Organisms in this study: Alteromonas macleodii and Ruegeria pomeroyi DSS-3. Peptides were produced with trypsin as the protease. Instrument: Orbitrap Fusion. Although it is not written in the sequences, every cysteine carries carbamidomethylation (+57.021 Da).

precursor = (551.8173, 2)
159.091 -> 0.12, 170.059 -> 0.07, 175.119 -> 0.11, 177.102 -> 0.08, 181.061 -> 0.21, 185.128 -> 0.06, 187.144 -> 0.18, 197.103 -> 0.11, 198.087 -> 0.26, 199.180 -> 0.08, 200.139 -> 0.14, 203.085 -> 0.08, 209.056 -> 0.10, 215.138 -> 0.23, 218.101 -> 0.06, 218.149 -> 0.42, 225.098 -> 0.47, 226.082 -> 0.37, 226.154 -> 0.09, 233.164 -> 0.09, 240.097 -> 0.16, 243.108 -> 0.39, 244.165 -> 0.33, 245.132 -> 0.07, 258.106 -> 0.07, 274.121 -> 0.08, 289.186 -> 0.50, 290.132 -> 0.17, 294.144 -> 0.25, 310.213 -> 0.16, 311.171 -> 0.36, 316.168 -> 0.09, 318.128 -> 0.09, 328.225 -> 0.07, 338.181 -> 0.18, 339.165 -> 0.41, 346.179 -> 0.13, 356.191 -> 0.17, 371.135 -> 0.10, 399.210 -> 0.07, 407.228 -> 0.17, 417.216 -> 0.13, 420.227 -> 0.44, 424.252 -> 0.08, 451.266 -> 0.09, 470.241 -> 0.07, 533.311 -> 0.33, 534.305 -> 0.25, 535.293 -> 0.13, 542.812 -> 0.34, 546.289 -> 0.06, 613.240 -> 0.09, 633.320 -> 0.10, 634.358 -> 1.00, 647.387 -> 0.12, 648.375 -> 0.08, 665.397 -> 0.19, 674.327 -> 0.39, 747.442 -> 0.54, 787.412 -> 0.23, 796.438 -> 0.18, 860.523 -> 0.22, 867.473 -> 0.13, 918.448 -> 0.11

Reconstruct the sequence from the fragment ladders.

For the precursor at m/z 551.8173 in charge state 2+, the neutral mass is 1101.620 Da.

y series, C-terminal end first, starting from the mass of water plus a proton (19.018):
y2 218.149: +199.131 = maybe A + K; order not shown
y3 289.186: +71.037 = A
y4 420.227: +131.041 = M
y5 533.311: +113.084 = L/I
y6 634.358: +101.047 = T
y7 747.442: +113.084 = L/I
y8 860.523: +113.081 = L/I
From the final y ion to the full peptide (MH+): 242.10 = maybe N + Q; order not shown

The b series is read from the N-terminus and starts from a proton (1.007):
b2 243.108: +242.101 = maybe N + Q; order not shown
b3 356.191: +113.083 = L/I

Reading, N- to C-terminus: (242.101 Da)LLTLMA(199.131 Da) (unresolved stretches are given as masses). L = Leu or Ile.

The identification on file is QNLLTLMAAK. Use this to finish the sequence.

Gap 242.101 -> QN (242.102)
Gap 199.131 -> AK (199.132)
Its calculated mass is 1101.622 Da, and the precursor gives 1101.620.

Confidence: very high
Explained peaks:
| m/z | ion |
|---|---|
| 218.15 | y(2) +AK |
| 289.19 | y(3) +A |
| 420.23 | y(4) +M |
| 533.31 | y(5) +L |
| 634.36 | y(6) +T |
| 747.44 | y(7) +L |
| 860.52 | y(8) +L |
| 243.11 | b(2) +QN |
| 356.19 | b(3) +L |
| 200.14 | y(2)-18 |
| 225.10 | b(2)-18 |
| 226.08 | b(2)-17 |
| 338.18 | b(3)-18 |
| 339.17 | b(3)-17 |
| 451.27 | b(4)-18 |
| 665.40 | b(6)-18 |
| 796.44 | b(7)-18 |
| 867.47 | b(8)-18 |
| 542.81 | precursor-18^2 |
| 187.14 | int LT-28 |
| 203.09 | int MA |
| 215.14 | int LT |
| 245.13 | int LM |
| 274.12 | int MAA |
| 310.21 | int LLT-18 |
| 316.17 | int LMA |
| 328.23 | int LLT |
| 346.18 | int TLM |
| 417.22 | int TLMA |